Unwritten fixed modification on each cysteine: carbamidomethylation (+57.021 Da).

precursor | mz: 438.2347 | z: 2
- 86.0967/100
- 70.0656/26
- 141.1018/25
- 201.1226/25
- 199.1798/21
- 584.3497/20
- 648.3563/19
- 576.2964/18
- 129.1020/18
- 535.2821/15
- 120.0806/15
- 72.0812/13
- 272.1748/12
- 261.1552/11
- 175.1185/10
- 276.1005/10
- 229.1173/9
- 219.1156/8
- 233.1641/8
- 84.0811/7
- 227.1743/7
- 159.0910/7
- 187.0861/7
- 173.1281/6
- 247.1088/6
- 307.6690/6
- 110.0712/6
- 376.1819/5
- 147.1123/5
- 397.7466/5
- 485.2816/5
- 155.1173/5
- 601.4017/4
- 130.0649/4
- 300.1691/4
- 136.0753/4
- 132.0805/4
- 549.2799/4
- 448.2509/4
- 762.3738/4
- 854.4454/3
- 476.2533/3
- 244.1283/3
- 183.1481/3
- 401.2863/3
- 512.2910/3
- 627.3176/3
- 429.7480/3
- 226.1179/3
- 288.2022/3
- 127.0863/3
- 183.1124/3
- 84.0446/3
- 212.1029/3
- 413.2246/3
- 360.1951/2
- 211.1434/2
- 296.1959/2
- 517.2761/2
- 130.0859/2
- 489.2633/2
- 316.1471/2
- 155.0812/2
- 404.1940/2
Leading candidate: LWSLDNK (confident)
Mods: none
Calculated monoisotopic mass: 874.4549 Da
Precursor error: -0.0 ppm
Matched intensity: 36%
Bonds covered: 6 of 6
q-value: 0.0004
From protein: Striatin-4 (Strn4, P58404)
Organism: Mus musculus
Neutral mass: 874.455 Da
Order not fixed by the main ion series: none
What each peak is:
mz,ion
84.08,immonium K-NH3
86.10,immonium L/I
129.10,y1-H2O+
130.09,y1-NH3+
147.11,y1+
159.09,immonium W
244.13,y2-NH3+
261.16,y2+
272.17,a2+
300.17,b2+
316.15,int. SLD
376.18,y3+
489.26,y4+
576.30,y5+
762.37,y6+

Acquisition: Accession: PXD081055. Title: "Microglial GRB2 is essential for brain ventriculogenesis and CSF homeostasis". Source species: Mus musculus. The sample: material: whole brain; genotype: microglia-specific Grb2 knockout (Cx3cr1-Cre Grb2 fl/fl); health: hydrocephalus. Proteins were subjected to digestion with trypsin. MS/MS on Q Exactive Plus, fragmentation by HCD.